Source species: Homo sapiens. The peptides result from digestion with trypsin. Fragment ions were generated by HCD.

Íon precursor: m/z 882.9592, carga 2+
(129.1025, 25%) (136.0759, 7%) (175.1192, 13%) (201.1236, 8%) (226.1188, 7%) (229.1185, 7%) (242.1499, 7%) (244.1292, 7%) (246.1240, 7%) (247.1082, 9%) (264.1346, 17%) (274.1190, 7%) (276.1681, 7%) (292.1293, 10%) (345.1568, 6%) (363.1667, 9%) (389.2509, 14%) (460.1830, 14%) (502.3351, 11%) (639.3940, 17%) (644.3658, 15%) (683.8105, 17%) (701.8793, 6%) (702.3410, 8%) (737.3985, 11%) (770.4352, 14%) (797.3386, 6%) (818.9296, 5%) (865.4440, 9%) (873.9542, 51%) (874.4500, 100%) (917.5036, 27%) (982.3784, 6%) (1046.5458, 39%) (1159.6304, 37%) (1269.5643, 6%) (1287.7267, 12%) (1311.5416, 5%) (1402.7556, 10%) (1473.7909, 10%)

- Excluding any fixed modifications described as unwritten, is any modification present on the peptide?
  Nope.

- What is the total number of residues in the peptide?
  It has 14 residues.

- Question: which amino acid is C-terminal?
  R (arginine).

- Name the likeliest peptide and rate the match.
  QYADKLEFMHILTR
Estimated confidence: secure, 99%

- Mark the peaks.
  175.1192: y1, 276.1681: y2, 389.2509: y3, 502.3351: y4, 639.3940: y5, 770.4352: y6, 917.5036: y7, 1046.5458: y8, 1159.6304: y9, 1287.7267: y10, 644.3658: y10 2+, 1402.7556: y11, 701.8793: y11 2+, 1473.7909: y12, 737.3985: y12 2+, 818.9296: y13 2+, 292.1293: b2, 363.1667: b3, 274.1190: b2-H2O, 345.1568: b3-H2O, 460.1830: b4-H2O, 702.3410: b6-NH3, 264.1346: a2, 873.9542: p-H2O 2+, 874.4500: p-NH3 2+, 244.1292: internal-DK, 136.0759: imm Y

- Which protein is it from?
  Caspase-3 (CASP3, P42574), residues 225 to 238.

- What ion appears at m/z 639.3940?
  The ion y5 accounts for m/z 639.3940: the last 5 residues (HILTR), charge 1+.

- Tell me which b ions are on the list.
  b2 and b3.